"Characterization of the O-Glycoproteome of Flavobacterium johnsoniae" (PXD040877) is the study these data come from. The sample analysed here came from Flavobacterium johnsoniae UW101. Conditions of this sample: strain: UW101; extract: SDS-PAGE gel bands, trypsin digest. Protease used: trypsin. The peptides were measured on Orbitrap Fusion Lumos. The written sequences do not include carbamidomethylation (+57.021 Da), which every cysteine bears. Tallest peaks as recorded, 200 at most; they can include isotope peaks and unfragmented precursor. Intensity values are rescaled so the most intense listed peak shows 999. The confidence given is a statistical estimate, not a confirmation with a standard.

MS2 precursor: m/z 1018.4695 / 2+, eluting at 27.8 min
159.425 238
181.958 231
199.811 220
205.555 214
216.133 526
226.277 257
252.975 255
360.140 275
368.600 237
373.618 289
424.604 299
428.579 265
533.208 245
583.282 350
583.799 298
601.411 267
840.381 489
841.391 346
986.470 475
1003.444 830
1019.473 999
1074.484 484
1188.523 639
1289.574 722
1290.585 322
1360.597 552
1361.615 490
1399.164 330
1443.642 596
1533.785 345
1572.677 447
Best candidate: SKLAEM(+15.99)ATNAYAGESASYR (high, 90%)
Modified residues: oxidation on M6
Elemental formula: C85H134N24O32S
Cleavages seen: 8 of 18
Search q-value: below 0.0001
From protein: Acyl-CoA dehydrogenase domain protein (Fjoh_4756, A5FAM0)
Protein positions: 310-328
Fragment annotation: b2 = 216.133 | y5 = 583.282 | y8 = 840.381 | y8+i = 841.391 | p-CH4SO²⁺ = 986.470 | y9 = 1003.444 | y10 = 1074.484 | y11 = 1188.523 | y12 = 1289.574 | y12+i = 1290.585 | y13 = 1360.597 | y14-CH4SO = 1443.642 | y15-CH4SO = 1572.677